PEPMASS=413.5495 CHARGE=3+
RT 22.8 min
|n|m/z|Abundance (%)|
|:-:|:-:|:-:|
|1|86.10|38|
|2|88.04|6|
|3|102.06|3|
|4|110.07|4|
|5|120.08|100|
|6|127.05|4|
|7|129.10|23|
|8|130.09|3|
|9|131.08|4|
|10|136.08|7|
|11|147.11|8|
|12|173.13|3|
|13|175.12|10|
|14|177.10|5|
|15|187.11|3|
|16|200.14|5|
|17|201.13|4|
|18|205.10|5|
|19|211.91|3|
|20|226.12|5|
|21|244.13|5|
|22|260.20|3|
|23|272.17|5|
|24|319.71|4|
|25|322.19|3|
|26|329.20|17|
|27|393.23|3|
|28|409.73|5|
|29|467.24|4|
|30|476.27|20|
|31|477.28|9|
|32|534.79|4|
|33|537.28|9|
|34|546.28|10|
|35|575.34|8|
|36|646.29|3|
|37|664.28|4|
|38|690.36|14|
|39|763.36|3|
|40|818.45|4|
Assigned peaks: 175.12 [y1 +R], 272.17 [y2 +P], 329.20 [y3 +G], 476.27 [y4 +F], 575.34 [y5 +V], 690.36 [y6 +D], 818.45 [y7 +K], 409.73 [y7²⁺], 467.24 [y8²⁺ +D], 546.28 [y10²⁺ +GT], 205.10 [b2 +FG], 664.28 [b6], 763.36 [b7 +V], 537.28 [y10-H2O²⁺], 646.29 [b6-H2O], 177.10 [a2], 244.13 [int. DK], 88.04 [Imm-D], 120.08 [Imm-F]
Peptide call: FGTDKDVFGPR - confident, 99%
PTMs: none
Mass error: +14.1 ppm
Bond coverage: 10 of 10
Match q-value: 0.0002
Protein: SR-related and CTD-associated factor 4 (SCAF4, O95104)
Organism: Homo sapiens
Observed mass: 1237.627 Da
Peptide ends: one end was not made by the enzyme

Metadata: Sample: Homo sapiens. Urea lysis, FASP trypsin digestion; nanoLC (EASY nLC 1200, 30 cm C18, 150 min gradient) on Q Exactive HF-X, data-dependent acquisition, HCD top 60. Proteolysis: trypsin. Ions fragmented via HCD.